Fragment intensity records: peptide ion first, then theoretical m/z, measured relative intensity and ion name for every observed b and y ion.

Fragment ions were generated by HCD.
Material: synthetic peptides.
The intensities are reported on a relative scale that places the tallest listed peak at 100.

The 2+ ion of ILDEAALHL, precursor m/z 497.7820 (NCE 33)
132.102 1 y1
227.175 25 b2
269.161 100 y2
342.202 7 b3
382.245 21 y3
432.235 1 b8²⁺
441.240 1 y8²⁺
453.282 12 y4
524.319 18 y5
613.319 3 b6
653.362 18 y6
768.389 86 y7
863.462 4 b8
881.473 35 y8

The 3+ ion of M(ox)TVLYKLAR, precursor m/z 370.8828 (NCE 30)
175.119 29 y1
180.124 5 y3²⁺
244.171 11 y4²⁺
246.156 39 y2
249.090 6 b2
325.703 44 y5²⁺
348.159 6 b3
359.240 100 y3
382.245 62 y6²⁺
431.779 34 y7²⁺
433.246 1 b7²⁺
461.243 1 b4
482.303 3 y8²⁺
487.335 76 y4
650.398 82 y5
763.482 25 y6
862.551 2 y7

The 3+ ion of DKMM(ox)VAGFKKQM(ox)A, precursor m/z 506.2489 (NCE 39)
188.088 4 b3²⁺
237.090 33 y2
244.129 74 b2
261.606 21 b4²⁺
311.173 15 y5²⁺
365.149 20 y3
375.170 75 b3
384.707 8 y6²⁺
413.218 36 y7²⁺
448.737 38 y8²⁺
493.244 68 y4
498.271 30 y9²⁺
522.205 100 b4
571.788 13 y10²⁺
621.273 31 b5
621.339 27 y5
637.309 16 y11²⁺
749.332 9 b7
768.407 15 y6
825.429 61 y7
896.466 44 y8
995.534 17 y9

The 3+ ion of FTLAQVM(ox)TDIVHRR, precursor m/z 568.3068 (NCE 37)
175.119 100 y1
249.123 74 b2
340.719 87 y5²⁺
362.207 5 b3
398.233 17 y6²⁺
448.757 12 y7²⁺
468.279 10 y3
522.274 16 y8²⁺
571.809 28 y9²⁺
635.838 37 y10²⁺
671.356 69 y11²⁺
680.431 47 y5
727.898 56 y12²⁺
778.422 28 y13²⁺
795.458 11 y6
896.506 10 y7

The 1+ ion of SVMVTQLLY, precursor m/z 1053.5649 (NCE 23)
182.081 1 y1
187.108 1 b2
295.165 1 y2
318.148 8 b3
408.249 2 y3
417.217 15 b4
518.264 11 b5
536.308 12 y4
637.356 13 y5
646.323 27 b6
736.424 3 y6
759.407 100 b7
867.464 4 y7
872.491 61 b8

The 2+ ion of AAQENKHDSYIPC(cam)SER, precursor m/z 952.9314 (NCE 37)
143.081 11 b2
175.119 21 y1
271.140 16 b3
400.183 13 b4
632.275 6 y10²⁺
648.277 100 y5
761.361 30 y6
924.424 11 y7
1011.456 59 y8
1126.483 42 y9
1144.502 8 b10
1263.542 45 y10
1391.637 12 y11

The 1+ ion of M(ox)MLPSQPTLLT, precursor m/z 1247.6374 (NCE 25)
279.083 13 b2
392.167 33 b3
544.334 61 y5
672.393 11 y6
704.311 96 b6
856.477 100 y8
902.411 24 b8
969.562 44 y9
1015.495 72 b9
1100.602 15 y10
1128.579 100 b10